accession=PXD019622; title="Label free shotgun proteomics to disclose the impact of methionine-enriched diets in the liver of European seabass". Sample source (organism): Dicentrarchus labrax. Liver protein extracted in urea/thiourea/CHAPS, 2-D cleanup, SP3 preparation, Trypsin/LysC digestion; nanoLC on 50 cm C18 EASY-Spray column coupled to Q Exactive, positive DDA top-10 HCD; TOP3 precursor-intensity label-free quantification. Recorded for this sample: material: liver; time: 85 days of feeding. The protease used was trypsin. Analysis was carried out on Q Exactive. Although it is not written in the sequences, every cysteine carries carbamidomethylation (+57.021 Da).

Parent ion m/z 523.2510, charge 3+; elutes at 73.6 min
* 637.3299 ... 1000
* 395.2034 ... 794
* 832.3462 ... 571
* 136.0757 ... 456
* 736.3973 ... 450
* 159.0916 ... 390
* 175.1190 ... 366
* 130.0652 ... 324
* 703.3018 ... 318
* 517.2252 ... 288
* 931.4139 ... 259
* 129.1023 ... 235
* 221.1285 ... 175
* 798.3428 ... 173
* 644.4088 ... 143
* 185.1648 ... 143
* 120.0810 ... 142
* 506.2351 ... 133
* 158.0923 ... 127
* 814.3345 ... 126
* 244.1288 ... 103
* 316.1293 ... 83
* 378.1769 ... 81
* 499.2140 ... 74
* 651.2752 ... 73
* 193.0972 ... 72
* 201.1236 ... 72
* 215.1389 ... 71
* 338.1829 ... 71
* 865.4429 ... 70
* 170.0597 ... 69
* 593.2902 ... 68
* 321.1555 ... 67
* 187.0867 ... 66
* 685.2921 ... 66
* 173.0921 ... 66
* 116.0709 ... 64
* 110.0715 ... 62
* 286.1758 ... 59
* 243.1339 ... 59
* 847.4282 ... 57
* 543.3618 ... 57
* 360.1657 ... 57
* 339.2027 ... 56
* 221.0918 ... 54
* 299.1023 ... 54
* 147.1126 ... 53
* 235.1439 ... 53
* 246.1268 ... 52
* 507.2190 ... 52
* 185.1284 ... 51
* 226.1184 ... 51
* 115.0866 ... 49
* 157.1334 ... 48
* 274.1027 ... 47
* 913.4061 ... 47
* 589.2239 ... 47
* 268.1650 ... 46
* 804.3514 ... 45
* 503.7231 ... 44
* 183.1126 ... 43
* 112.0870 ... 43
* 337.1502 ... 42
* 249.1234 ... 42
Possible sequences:
1. KDSGEWEVIEGYR | 99%
Modifications: none
Mass error: -0.2 ppm
Intensity explained: 70%
Cleavages seen: 8 of 12
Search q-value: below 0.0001
Protein: Glutamate dehydrogenase 1, mitochondrial (LOC127361278, A0A8P4K0K0)
Organism: Dicentrarchus labrax
Order not shown by the fragments: K1-D2, S3-E5, I9-E10
Annotated peaks:
* 637.3299 = y5+
* 395.2034 = y3+
* 832.3462 = b7+
* 136.0757 = imm. Y
* 736.3973 = y6+
* 159.0916 = imm. W
* 175.1190 = y1+
* 703.3018 = b6+
* 517.2252 = b5+
* 931.4139 = b8+
* 506.2351 = y4-H2O+
* 158.0923 = y1-NH3+
* 814.3345 = b7-H2O+
* 244.1288 = b2+
* 316.1293 = EW internal
* 378.1769 = y3-NH3+
* 499.2140 = b5-H2O+
* 193.0972 = GY-CO internal
* 215.1389 = IE-CO internal
* 338.1829 = y2+
* 865.4429 = y7+
* 321.1555 = y2-NH3+
* 685.2921 = b6-H2O+
* 243.1339 = IE internal
* 847.4282 = y7-H2O+
* 221.0918 = GY internal
* 507.2190 = y4-NH3+
* 226.1184 = b2-H2O+
* 274.1027 = SGE internal
* 913.4061 = b8-H2O+
* 804.3514 = a7+
* 112.0870 = imm. R-NH3